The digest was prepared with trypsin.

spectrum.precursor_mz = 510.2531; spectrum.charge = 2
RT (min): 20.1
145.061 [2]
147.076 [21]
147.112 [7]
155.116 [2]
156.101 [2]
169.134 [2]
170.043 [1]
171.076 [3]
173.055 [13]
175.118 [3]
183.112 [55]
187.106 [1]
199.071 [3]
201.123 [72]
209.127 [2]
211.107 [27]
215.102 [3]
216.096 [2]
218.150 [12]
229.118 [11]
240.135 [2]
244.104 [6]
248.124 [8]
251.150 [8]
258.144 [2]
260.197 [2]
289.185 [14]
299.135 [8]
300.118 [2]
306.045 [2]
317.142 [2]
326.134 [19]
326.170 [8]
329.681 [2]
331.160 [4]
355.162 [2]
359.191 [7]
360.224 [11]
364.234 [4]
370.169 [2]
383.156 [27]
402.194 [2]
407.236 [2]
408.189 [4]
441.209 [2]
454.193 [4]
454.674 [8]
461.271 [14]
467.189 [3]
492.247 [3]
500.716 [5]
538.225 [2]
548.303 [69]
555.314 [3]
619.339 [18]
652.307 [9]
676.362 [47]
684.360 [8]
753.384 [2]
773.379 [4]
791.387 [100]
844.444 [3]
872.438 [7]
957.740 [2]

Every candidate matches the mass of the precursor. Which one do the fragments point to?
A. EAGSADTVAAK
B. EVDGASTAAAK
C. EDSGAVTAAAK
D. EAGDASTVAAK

Best fit: B
Number of matched b and y ions: 3 for A, 10 for B, 5 for C and 3 for D.

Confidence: 0.99
Annotation: y1 147.11 | y2 218.15 | y3 289.19 | y4 360.22 | y5 461.27 | y6 548.30 | y7 619.34 | y8 676.36 | y9 791.39 | b2 229.12 | y8-18(2+) 329.68 | y9-18 773.38 | y10-18 872.44 | b2-18 211.11 | b3-18 326.13 | b4-18 383.16 | b5-18 454.19 | a2 201.12 | int. DG-28 145.06 | int. DG 173.06 | int. VD-28 187.11 | int. VD 215.10 | int. GAS 216.10 | int. GAST 317.14 | int. ASTA 331.16